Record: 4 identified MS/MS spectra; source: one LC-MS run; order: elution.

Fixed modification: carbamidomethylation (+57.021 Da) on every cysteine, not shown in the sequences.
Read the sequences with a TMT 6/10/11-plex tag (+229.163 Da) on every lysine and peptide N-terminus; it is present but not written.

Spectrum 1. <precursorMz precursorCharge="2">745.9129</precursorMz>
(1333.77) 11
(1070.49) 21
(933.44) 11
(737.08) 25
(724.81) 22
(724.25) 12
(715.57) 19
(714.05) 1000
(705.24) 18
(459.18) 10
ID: AASVANVVEVM(ox)R - 0.90
Molecular formula: C60[13C]4H112N17[15N]O20S
Calculated mass: 1489.8126 Da
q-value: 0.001
From protein: ATP synthase subunit alpha (atpA, B1X3Y6)
Matched peaks: p-H2O++ (737.08), b9+ (1070.49), y8+ (933.44), b3+ (459.18)

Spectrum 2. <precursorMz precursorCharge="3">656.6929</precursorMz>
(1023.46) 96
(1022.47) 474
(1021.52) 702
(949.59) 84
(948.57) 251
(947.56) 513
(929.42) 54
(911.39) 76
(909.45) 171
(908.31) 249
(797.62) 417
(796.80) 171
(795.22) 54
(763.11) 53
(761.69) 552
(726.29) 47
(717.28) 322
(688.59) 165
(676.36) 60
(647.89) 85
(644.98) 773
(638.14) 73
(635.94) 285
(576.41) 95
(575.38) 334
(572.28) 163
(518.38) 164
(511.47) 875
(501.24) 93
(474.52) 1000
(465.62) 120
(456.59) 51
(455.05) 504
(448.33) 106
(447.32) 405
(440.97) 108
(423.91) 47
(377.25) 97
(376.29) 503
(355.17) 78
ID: GACYNIIPSSTGAAK - 0.99
Molecular formula: C80[13C]8H144N20[15N]2O26S
Calculated mass: 1967.0552 Da
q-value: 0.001
From protein: Triosephosphate isomerase/glyceraldehyde-3-phosphate dehydrogenase (L7QH53)
Matched peaks: y8++ (474.52), b7++ (511.47), b7+ (1021.52), b13++ (761.69), y8+ (947.56), y1+ (376.29), b7+ isotope (1022.47), y2+ (447.32), y4+ (575.38), y8+ isotope (948.57), b14++ or y13-H2O++ (796.80), b11-H2O++ (688.59), y3+ (518.38), y2+ isotope (448.33), y1+ isotope (377.25), y4+ isotope (576.41), y3-NH3+ or b3-NH3+ (501.24), y5+ (676.36)

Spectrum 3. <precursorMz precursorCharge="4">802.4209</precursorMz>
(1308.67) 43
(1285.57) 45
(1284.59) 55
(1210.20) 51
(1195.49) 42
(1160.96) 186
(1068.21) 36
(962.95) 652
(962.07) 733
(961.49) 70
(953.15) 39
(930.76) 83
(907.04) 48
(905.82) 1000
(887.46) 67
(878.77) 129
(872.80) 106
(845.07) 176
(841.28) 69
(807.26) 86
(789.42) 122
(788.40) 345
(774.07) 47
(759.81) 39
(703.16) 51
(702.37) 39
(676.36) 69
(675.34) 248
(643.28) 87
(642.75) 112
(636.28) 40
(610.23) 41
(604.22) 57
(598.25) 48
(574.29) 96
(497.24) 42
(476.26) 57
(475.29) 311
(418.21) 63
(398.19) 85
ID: AAESSELEKNYELPDGQVITVGNER - 0.99
Molecular formula: C132[13C]8H226N34[15N]2O49
Calculated mass: 3205.6508 Da
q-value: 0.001
Matched peaks: b12++ (905.82), b13++ (962.07), y7+ (788.40), y4+ (475.29), y6+ or b5+ (675.34), b17++ (1160.96), y20+++ (845.07), y7+ isotope (789.42), y12++ (642.75), y5+ (574.29), y8+ (887.46), y3+ (418.21), y4+ isotope (476.26), y12+ (1284.59), b18++ (1210.20), y12+ isotope (1285.57), b9++ (702.37), b13-H2O++ (953.15), b15++ (1068.21)

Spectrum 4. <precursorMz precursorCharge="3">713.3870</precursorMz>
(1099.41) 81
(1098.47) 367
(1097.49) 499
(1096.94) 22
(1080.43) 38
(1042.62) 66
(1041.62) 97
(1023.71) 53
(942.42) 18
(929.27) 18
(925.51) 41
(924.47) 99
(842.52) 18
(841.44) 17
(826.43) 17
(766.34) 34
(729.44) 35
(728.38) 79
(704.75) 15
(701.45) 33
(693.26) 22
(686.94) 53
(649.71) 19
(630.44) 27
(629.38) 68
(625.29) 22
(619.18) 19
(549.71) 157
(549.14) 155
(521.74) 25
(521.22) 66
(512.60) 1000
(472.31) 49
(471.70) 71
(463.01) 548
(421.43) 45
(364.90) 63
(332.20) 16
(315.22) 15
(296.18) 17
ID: VTQAVITVPAYFNDSQR - 0.99
Molecular formula: C93[13C]4H153N24[15N]O29
Calculated mass: 2137.1371 Da
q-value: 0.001
From protein: Chaperone protein DnaK (dnaK, B1X4G7)
Matched peaks: b8-H2O++ (512.60), y9+ (1097.49), y9+ isotope (1098.47), y9++ (549.71), b7-H2O+ (924.47), b8+ (1041.62), b5+ (728.38), b4+ (629.38), b8++ (521.22), b8+ isotope (1042.62), b8-H2O+ (1023.71), b11++ (686.94), y9-NH3+ (1080.43), b5+ isotope (729.44), y6+ (766.34), b4+ isotope (630.44)

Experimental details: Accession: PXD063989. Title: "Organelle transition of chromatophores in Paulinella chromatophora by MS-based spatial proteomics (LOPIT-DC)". The biological material was derived from Paulinella chromatophora. Experimental condition: material: cells; channels: 10 differential centrifugation fractions plus whole cell lysate. Proteins were proteolysed with trypsin. Note that the data were acquired on Orbitrap Fusion Lumos with CID fragmentation. The fragment scans are low resolution (about ±0.5 m/z).